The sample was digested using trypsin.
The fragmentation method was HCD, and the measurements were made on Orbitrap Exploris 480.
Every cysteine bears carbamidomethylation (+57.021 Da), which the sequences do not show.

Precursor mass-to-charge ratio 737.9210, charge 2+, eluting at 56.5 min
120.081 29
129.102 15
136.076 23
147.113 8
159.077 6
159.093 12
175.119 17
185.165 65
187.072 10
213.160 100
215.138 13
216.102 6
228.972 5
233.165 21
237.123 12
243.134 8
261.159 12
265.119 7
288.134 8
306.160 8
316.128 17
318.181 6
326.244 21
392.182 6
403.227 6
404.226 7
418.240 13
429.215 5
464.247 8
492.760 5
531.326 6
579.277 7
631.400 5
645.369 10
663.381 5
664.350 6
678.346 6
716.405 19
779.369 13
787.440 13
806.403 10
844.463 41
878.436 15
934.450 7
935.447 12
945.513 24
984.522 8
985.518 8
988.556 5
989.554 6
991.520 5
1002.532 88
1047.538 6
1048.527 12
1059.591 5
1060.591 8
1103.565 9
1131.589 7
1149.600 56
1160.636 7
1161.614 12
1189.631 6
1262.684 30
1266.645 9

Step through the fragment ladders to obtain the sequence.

The neutral mass of the precursor (m/z 737.9210, 2+) is 1473.827 Da.

From the C-terminus, the y series, with water plus one proton (19.018) as its origin:
y1 175.119: +156.101 = R
y 418.240: +243.121 = possibly D + K, or R + S (order not shown)
y 531.326: +113.086 = L/I
y 645.369: +114.043 = N
y 716.405: +71.036 = A
y 787.440: +71.035 = A
y 844.463: +57.023 = G
y 945.513: +101.050 = T
y 1002.532: +57.019 = G
y 1149.600: +147.068 = F
y 1262.684: +113.084 = L/I
End of the y ladder to MH+: 212.15 = possibly L/I + V (order not shown)

For the b series, read from the N-terminus and start from a proton (1.007):
b2 213.160: +212.153 = possibly L/I + V (order not shown)
b3 326.244: +113.084 = L/I

The steps fix [gap 212.153]LFGTGAANL[gap 243.121]R, where a mass stands for residues that they leave open. Leu and Ile weigh the same, so both are written L.

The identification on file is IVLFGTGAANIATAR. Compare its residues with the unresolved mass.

IV weighs 212.152, for the gap of 212.153.
ATA weighs 243.122, for the gap of 243.121.
Whole peptide: calculated 1473.830 Da, measured 1473.827.

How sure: 99%
Peaks accounted for:
y1 175.12
y4 418.24
y5 531.33
y6 645.37
y7 716.41
y8 787.44
y9 844.46
y10 945.51
y11 1002.53
y12 1149.60
y13 1262.68
b2 213.16
b3 326.24
y11-H2O 984.52
y11-H2O^2+ 492.76
y12-H2O 1131.59
a2 185.17
int GT 159.08
int LF-CO 233.17
int LF 261.16
int LFG 318.18
immonium F 120.08
y11-H2O iso1 985.52
Another precursor seems to contribute: LGEHNIDVLEGNEQFINAAK [z=3] - y1 147.11, y4 403.23, y6 663.38, b7 779.37, b8 878.44, b9 991.52